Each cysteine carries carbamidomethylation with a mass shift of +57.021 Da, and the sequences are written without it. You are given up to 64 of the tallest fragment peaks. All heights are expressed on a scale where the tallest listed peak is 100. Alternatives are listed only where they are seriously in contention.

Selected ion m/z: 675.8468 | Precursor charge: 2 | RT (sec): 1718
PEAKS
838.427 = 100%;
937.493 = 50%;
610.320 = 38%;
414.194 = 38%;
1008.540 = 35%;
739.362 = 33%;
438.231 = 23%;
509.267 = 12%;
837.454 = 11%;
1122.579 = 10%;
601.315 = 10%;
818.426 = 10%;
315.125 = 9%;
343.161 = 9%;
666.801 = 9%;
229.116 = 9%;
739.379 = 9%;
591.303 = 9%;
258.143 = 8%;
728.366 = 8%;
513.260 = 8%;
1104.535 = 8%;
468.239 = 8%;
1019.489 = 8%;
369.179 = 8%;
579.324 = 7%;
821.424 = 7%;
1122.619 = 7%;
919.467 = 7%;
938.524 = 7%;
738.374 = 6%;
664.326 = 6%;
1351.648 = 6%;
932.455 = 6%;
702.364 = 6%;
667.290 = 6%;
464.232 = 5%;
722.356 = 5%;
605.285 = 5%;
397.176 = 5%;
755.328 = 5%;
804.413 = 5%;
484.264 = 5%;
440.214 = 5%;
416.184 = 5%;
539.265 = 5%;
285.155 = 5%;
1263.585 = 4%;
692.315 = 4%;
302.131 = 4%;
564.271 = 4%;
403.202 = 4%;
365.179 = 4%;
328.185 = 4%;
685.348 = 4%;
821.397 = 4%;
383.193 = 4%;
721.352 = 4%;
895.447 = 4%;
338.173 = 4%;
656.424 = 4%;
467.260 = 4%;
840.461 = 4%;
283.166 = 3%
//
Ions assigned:
* 229.116 = b2
* 285.155 = int. NIG
* 343.161 = b3
* 414.194 = int. ENIG
* 438.231 = b4-H2O
* 509.267 = y4
* 513.260 = b5
* 610.320 = y5
* 821.397 = y7-NH3
* 838.427 = y7
* 895.447 = y8
* 1008.540 = y9
* 1122.579 = y10
Possible sequences: {"VENIGDLTQFSK": "99%"}
PTMs: none

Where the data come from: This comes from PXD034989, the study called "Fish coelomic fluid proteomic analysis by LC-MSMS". Protease: trypsin. Note that the instrument was timsTOF Pro.